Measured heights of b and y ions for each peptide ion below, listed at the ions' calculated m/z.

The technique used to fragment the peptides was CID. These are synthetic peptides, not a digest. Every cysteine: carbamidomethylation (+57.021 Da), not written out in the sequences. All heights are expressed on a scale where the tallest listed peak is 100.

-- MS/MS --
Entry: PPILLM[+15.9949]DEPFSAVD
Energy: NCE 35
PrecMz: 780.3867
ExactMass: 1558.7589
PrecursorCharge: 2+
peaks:
233.113, 11 y2
304.150, 6 y3
308.197, 4 b3
391.182, 10 y4
421.281, 4 b4
534.365, 12 b5
538.251, 1 y5
635.304, 48 y6
681.400, 11 b6
764.346, 6 y7
796.427, 5 b7
879.373, 6 y8
925.470, 80 b8
1022.523, 4 b9
1026.408, 9 y9
1139.493, 3 y10
1169.591, 37 b10
1252.577, 3 y11
1256.623, 24 b11
1327.660, 100 b12
1365.661, 1 y12
1426.729, 1 b13

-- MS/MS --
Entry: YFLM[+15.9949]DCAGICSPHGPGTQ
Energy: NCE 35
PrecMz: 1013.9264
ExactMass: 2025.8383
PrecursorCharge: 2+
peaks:
311.139, 2 b2
402.198, 3 y4
424.223, 4 b3
459.220, 7 y5
470.701, 1 y9^2+
527.243, 1 y10^2+
571.258, 6 b4
596.279, 20 y6
671.287, 1 y13^2+
686.285, 9 b5
693.331, 30 y7
728.801, 1 y14^2+
780.363, 31 y8
784.820, 1 b13^2+
802.319, 12 y15^2+
813.331, 1 b14^2+
846.316, 6 b6
858.861, 28 y16^2+
861.857, 1 b15^2+
890.368, 3 b16^2+
917.353, 19 b7
932.395, 18 y17^2+
940.394, 100 y9
940.892, 100 b17^2+
974.375, 9 b8
1053.478, 15 y10
1087.459, 39 b9
1110.500, 56 y11
1181.537, 25 y12
1247.489, 28 b10
1334.521, 15 b11
1341.567, 20 y13
1431.574, 1 b12
1456.594, 27 y14
1568.633, 9 b13
1603.630, 8 y15
1625.655, 4 b14
1716.714, 2 y16
1779.729, 1 b16
1880.776, 1 b17

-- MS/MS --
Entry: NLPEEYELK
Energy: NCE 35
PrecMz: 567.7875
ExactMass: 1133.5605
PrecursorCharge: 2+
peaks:
228.134, 19 b2
260.197, 1 y2
325.187, 1 b3
341.176, 1 y5^2+
389.239, 1 y3
454.224, 43 y7^2+
454.230, 43 b4
510.766, 2 y8^2+
552.303, 1 y4
583.272, 1 b5
681.345, 1 y5
746.336, 1 b6
810.388, 1 y6
875.378, 1 b7
907.441, 100 y7
988.462, 1 b8
1020.525, 1 y8

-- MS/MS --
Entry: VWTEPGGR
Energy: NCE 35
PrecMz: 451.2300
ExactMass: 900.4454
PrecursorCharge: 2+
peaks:
175.119, 1 y1
193.611, 1 y4^2+
232.140, 1 y2
258.132, 12 y5^2+
286.155, 54 b2
289.162, 1 y3
308.656, 1 y6^2+
386.215, 20 y4
387.203, 11 b3
401.696, 7 y7^2+
515.257, 9 y5
516.245, 10 b4
613.298, 1 b5
616.305, 100 y6
670.320, 1 b6
727.341, 1 b7
802.384, 2 y7

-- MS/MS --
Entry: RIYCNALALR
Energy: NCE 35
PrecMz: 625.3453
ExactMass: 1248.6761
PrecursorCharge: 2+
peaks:
175.119, 3 y1
270.192, 3 b2
272.184, 2 y5^2+
288.203, 5 y2
329.206, 1 y6^2+
354.168, 2 b5^2+
359.240, 9 y3
389.687, 22 b6^2+
409.221, 1 y7^2+
433.256, 6 b3
446.229, 7 b7^2+
472.324, 12 y4
481.747, 7 b8^2+
490.753, 1 y8^2+
538.289, 2 b9^2+
543.361, 16 y5
547.295, 1 y9^2+
593.286, 13 b4
657.404, 15 y6
707.329, 20 b5
778.366, 55 b6
817.435, 22 y7
891.451, 64 b7
962.488, 100 b8
980.498, 79 y8
1075.572, 97 b9
1093.582, 67 y9

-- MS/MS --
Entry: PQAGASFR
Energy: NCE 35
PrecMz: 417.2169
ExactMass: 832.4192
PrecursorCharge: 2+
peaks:
175.119, 2 y1
226.119, 39 b2
269.143, 1 y5^2+
297.156, 16 b3
304.661, 1 y6^2+
322.187, 1 y2
354.177, 1 b4
409.219, 17 y3
425.214, 1 b5
480.257, 3 y4
512.246, 1 b6
537.278, 27 y5
608.315, 100 y6
659.315, 1 b7
736.374, 9 y7

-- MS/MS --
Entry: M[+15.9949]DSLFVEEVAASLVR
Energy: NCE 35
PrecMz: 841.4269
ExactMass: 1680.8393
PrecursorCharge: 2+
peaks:
263.070, 10 b2
274.187, 5 y2
350.102, 12 b3
358.227, 5 y7^2+
387.271, 18 y3
422.748, 2 y8^2+
463.186, 12 b4
474.303, 71 y4
487.269, 7 y9^2+
545.341, 73 y5
610.254, 30 b5
610.338, 30 y11^2+
616.378, 80 y6
666.880, 3 y12^2+
709.323, 23 b6
710.396, 39 y13^2+
715.446, 36 y7
838.365, 1 b7
844.489, 1 y8
967.408, 18 b8
973.531, 100 y9
1066.476, 32 b9
1072.600, 86 y10
1137.513, 29 b10
1208.550, 41 b11
1219.668, 65 y11
1295.582, 17 b12
1332.752, 21 y12
1408.667, 11 b13
1419.784, 7 y13
1507.735, 11 b14
1534.811, 2 y14

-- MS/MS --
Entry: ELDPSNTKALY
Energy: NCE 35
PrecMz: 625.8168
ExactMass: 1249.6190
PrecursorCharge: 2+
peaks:
182.081, 16 y1
243.134, 6 b2
295.165, 18 y2
298.176, 1 y5^2+
355.198, 1 y6^2+
358.161, 15 b3
366.202, 4 y3
443.219, 2 b8^2+
447.240, 37 y8^2+
455.214, 1 b4
478.738, 9 b9^2+
494.297, 13 y4
504.753, 26 y9^2+
535.280, 100 b10^2+
542.246, 6 b5
561.295, 2 y10^2+
595.345, 16 y5
656.289, 4 b6
709.388, 5 y6
757.336, 6 b7
796.420, 4 y7
885.431, 5 b8
893.473, 81 y8
956.468, 21 b9
1008.500, 27 y9
1069.552, 50 b10

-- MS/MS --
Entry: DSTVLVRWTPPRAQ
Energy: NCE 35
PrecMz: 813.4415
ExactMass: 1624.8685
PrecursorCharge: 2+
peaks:
304.114, 1 b3
374.215, 1 y3
386.222, 1 b7^2+
403.182, 1 b4
428.227, 1 y7^2+
471.267, 1 y4
479.261, 1 b8^2+
506.278, 1 y8^2+
516.266, 1 b5
555.812, 1 y9^2+
568.320, 14 y5
578.311, 1 b10^2+
612.354, 1 y10^2+
615.335, 1 b6
626.838, 1 b11^2+
661.888, 2 y11^2+
669.368, 7 y6
704.888, 18 b12^2+
712.412, 2 y12^2+
740.407, 9 b13^2+
755.928, 100 y13^2+
771.436, 4 b7
855.447, 9 y7
957.515, 2 b8
1011.548, 1 y8
1058.563, 13 b9
1110.617, 1 y9
1155.616, 1 b10
1223.701, 1 y10
1252.668, 1 b11
1322.769, 1 y11
1408.770, 1 b12
1479.807, 1 b13